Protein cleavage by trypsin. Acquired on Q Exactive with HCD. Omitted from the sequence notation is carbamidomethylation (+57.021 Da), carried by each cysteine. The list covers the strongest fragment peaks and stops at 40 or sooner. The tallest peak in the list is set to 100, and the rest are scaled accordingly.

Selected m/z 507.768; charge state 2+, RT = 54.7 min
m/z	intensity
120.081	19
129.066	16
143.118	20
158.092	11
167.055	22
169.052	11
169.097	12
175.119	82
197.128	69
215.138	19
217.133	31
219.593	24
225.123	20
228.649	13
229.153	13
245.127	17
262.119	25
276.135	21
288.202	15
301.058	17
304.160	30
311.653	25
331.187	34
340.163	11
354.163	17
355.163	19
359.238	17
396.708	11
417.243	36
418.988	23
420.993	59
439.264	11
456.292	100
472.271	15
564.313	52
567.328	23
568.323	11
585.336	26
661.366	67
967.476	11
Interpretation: (-17.03)-QLEPFIER
Est. probability: 0.99
Chemical formula: C47H71N11O14
Calculated monoisotopic mass: 1013.5182 Da
Share of listed intensity explained: 45%
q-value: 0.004
Neutral mass: 1013.521 Da
Residues the ladder does not order: Q1-L2
Ion assignments: 120.08 imm. F, 158.09 y1-NH3, 175.12 y1, 197.13 a2, 217.13 internal-PF-CO, 225.12 b2, 245.13 internal-PF, 304.16 y2, 331.19 y5++, 354.16 b3, 417.24 y3, 564.31 y4, 661.37 y5